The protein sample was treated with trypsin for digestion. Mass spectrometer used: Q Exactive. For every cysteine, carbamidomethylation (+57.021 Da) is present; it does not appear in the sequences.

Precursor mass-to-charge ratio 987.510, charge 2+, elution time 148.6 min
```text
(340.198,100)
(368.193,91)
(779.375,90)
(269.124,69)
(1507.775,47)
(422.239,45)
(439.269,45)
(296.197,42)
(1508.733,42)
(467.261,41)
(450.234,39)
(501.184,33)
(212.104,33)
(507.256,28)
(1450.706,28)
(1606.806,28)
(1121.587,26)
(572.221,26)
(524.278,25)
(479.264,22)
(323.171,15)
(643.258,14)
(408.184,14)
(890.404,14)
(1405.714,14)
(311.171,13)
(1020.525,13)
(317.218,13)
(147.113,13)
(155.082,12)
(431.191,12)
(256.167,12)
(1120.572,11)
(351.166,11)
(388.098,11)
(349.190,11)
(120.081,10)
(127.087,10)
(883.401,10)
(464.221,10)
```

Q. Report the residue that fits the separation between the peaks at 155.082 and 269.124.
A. The gap equals 114.042 and corresponds to asparagine (N), which has a residue mass of 114.043.

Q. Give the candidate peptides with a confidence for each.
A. GPNVVGPYGLLQPFADAMK
Match confidence: 99%

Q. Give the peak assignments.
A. 120.08 imm F | 127.09 a_2 | 147.11 y_1 | 155.08 b_2 | 212.10 internal PN | 256.17 internal VVG | 269.12 b_3 | 311.17 internal PNV | 340.20 a_4 | 349.19 y_3 | 351.17 b_4-NH3 | 368.19 b_4 | 431.19 internal PFAD | 439.27 a_5 | 450.23 b_5-NH3 | 464.22 y_4 | 467.26 b_5 | 507.26 b_6-NH3 | 524.28 b_6 | 779.38 y_7 | 890.40 y_8-NH3 | 1020.53 y_9 | 1507.78 y_14

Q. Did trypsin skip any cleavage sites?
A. No site was missed.

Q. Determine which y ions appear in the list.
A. y1, y3, y4, y7, y9 and y14.

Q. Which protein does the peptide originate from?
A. NADH-ubiquinone oxidoreductase chain 1 (MT-ND1, P03886), residues 36 to 54.